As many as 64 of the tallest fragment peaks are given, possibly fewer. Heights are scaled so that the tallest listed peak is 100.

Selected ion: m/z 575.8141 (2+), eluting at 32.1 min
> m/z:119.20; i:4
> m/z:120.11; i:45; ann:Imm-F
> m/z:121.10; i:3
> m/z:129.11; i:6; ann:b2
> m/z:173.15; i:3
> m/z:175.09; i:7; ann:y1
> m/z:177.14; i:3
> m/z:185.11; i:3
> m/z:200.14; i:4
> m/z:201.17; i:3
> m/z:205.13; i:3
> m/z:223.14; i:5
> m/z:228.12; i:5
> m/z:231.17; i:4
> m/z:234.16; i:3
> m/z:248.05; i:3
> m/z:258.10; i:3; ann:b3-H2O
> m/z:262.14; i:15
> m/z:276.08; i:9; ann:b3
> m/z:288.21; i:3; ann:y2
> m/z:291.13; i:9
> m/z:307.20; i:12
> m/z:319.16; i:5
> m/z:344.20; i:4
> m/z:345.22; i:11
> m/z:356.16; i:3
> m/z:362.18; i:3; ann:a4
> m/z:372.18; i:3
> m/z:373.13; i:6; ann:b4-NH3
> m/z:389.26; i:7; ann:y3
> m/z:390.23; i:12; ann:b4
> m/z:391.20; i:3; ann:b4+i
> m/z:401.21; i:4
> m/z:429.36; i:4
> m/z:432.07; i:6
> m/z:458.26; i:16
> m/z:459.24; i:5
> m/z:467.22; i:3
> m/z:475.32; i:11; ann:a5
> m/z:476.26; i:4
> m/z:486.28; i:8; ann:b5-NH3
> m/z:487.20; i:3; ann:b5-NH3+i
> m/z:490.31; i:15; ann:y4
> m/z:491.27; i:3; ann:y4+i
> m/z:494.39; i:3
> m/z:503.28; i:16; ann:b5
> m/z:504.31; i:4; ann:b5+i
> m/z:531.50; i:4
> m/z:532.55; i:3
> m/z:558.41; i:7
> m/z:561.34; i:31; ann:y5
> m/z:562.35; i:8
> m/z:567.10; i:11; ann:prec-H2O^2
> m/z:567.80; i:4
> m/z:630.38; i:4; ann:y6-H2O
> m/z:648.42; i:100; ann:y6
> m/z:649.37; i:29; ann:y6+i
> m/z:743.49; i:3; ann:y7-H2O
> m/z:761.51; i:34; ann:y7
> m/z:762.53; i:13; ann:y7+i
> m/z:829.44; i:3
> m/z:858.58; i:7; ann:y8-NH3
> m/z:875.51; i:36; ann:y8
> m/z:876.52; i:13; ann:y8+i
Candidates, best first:
- AGFNLSATTIR	very high
Chemical formula: C50H83N15O16
Monoisotopic mass: 1149.6142 Da
Error: -0.5 ppm
Explained intensity: 71%
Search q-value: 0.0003
Taxon: Ruminiclostridium cellulolyticum
Precursor neutral mass: 1149.614 Da

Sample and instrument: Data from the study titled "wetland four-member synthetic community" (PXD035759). Experimental condition: organism: Ruminiclostridium cellulolyticum + Desulfovibrio vulgaris + Methanospirillum hungatei + Methanosaeta concilii; strain: H10 + Hildenborough + JF-1 + GP6; material: cells (quad-culture cell pellet); medium: modified VM medium with 10 g/L cellulose. Cleaved with trypsin. The peptide ions were fragmented by HCD; the mass spectrometer was LTQ Orbitrap Elite. MS2 resolution: low (0.5 m/z tolerance).